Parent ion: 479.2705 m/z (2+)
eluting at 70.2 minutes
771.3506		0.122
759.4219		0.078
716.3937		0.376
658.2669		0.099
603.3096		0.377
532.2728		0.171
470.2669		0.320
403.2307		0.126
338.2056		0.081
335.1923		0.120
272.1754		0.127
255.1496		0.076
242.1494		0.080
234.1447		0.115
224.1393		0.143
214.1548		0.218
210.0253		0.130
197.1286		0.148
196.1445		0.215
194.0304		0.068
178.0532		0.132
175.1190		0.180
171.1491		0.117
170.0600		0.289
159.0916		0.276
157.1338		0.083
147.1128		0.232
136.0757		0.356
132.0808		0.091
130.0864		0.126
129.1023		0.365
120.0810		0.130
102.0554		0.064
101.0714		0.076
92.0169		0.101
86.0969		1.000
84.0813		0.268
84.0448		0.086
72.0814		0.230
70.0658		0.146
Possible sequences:
1. QLLAEVER (0.99)
PTMs: none | Molecular formula: C41H72N12O14 | Theoretical neutral mass: 956.5291 Da | Explained intensity: 47% | Bonds covered: 5 of 7 | Order not fixed by the main ion series: Q1-L2, V6-E7
Peak labels:
  72.0814 imm(V)
  84.0448 imm(E-H2O)
  86.0969 imm(L/I)
  101.0714 a1
  102.0554 imm(E)
  175.1190 y1
  214.1548 a2
  224.1393 b2-H2O
  242.1494 b2
  338.2056 b3-NH3
  403.2307 y3
  470.2669 prec-H2O 2+
  532.2728 y4
  603.3096 y5
  716.3937 y6

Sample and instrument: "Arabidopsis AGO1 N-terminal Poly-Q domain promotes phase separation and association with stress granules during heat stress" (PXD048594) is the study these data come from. Organism(s): Arabidopsis thaliana. The sample: material: seedlings, GFP immunoprecipitate. Digestion of the proteins employed trypsin. Data acquired on Q Exactive Plus.